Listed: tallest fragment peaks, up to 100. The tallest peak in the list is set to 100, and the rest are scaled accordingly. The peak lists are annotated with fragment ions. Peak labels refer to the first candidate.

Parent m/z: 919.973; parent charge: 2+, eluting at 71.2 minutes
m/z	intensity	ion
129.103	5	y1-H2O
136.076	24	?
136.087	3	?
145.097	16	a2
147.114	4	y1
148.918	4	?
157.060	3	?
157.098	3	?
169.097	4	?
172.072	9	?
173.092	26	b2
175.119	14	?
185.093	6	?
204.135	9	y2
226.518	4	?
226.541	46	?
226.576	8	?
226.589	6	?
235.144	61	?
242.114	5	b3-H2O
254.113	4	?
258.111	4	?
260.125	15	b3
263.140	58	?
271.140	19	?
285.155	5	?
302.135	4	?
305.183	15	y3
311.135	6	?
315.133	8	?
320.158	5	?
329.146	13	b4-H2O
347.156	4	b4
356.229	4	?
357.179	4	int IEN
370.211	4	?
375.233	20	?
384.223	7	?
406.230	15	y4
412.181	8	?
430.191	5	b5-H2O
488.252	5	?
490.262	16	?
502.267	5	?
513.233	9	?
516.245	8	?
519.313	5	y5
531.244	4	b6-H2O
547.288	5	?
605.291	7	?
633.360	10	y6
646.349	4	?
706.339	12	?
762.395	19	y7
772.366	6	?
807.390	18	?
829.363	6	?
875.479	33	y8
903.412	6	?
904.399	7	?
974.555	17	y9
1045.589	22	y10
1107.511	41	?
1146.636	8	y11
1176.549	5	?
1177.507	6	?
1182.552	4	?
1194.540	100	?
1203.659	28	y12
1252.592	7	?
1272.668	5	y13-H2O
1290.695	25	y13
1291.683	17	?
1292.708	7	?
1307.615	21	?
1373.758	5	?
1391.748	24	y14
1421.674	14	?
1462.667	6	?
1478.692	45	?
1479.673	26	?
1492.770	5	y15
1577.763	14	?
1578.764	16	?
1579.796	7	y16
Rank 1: TASSTTSGTAVIENLTTGK
Chance of being right: 99%
Runners-up: none
Explained intensity: 30%
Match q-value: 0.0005
Specificity: one end was not made by the enzyme
Stretches of unproven order: T1-A2

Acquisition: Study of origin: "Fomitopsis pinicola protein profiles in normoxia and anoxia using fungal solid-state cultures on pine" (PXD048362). The analysed material came from Fomitopsis pinicola. Peptides were generated by digestion with trypsin. Spectra were acquired on Orbitrap Exploris 480.